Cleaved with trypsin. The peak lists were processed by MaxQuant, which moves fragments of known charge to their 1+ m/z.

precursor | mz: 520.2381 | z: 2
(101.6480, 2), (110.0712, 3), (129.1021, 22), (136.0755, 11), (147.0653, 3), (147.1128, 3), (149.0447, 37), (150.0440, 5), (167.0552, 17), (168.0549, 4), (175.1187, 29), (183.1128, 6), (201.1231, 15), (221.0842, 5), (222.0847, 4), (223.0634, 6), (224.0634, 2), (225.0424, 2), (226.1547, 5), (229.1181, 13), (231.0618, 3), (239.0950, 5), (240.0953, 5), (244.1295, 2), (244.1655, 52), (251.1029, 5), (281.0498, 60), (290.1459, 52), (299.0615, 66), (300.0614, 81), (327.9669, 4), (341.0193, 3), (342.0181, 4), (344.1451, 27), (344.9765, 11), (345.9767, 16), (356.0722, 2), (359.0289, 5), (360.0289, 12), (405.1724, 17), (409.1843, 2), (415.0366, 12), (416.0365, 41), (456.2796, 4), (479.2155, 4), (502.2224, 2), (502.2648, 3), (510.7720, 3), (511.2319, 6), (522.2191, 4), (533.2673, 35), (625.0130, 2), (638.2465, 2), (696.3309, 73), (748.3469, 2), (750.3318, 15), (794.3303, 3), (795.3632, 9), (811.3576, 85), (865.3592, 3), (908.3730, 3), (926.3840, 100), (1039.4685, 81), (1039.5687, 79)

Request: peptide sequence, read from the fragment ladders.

Precursor at m/z 520.2381 and 2+, hence neutral mass 1038.462 Da.

y series read C-terminus first; origin at water plus a proton (19.018):
y1 175.1187: +156.1009 = R
y2 290.1459: +115.0272 = D
y3 405.1724: +115.0265 = D
y4 533.2673: +128.0949 = K
y5 696.3309: +163.0636 = Y
y6 811.3576: +115.0267 = D
y7 926.3840: +115.0264 = D
Final y -> MH+: 113.08 = L/I

b series, reading in from the N-terminus, initial value a proton (1.007):
b2 229.1181: +228.1108 = maybe D + L/I, or E + V, or M + P; order not shown
b3 344.1451: +115.0270 = D
b(n) 750.3318: +406.1867 = a gap, left open
b(n) 865.3592: +115.0274 = D
Going from the last b ion to the whole peptide (MH+ minus water): 156.10 = R

The matching peptide is LDDYKDDR; 1038.462 Da is its calculated mass. The steps do not tell L from I, so the letters chosen there are not shown by the ladders.

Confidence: 99%
Annotated peaks: 136.0755 is imm. Y, 175.1187 is y1, 201.1231 is a2, 229.1181 is b2, 231.0618 is int(DD), 244.1295 is int(KD), 290.1459 is y2, 344.1451 is b3, 405.1724 is y3, 511.2319 is parent-H2O 2+, 522.2191 is int(DDYK), 533.2673 is y4, 696.3309 is y5, 750.3318 is b6, 794.3303 is y6-NH3, 811.3576 is y6, 865.3592 is b7, 908.3730 is y7-H2O, 926.3840 is y7, 1039.4685 is parent